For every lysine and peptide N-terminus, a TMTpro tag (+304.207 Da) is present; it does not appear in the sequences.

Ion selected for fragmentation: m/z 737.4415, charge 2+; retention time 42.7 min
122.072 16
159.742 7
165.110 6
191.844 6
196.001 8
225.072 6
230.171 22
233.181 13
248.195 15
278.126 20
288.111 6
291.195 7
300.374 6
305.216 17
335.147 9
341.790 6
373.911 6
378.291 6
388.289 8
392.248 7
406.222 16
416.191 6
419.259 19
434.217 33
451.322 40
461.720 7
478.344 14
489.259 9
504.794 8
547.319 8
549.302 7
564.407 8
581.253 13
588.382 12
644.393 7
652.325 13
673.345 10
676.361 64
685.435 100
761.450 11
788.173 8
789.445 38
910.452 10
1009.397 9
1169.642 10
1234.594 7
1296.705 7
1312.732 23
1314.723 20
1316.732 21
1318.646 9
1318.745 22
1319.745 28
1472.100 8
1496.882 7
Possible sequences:
  NQEIPHK: 0.95
Theoretical neutral mass: 1472.8597 Da | Matched intensity: 37% | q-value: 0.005 | Protein's organism: Mus musculus | Stretches of unproven order: none
Explained peaks: 685.435 y3, 676.361 b3, 451.322 y1, 789.445 b4, 419.259 b1, 305.216 intact tag, 588.382 y2, 761.450 a4, 547.319 b2

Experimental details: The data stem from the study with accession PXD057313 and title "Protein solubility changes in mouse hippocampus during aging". Taxonomy: Mus musculus. Sample conditions: run type: fraction series; material: hippocampus; fraction: 40. Digest: trypsin. MS instrument: Orbitrap Exploris 480 | fragmentation: HCD.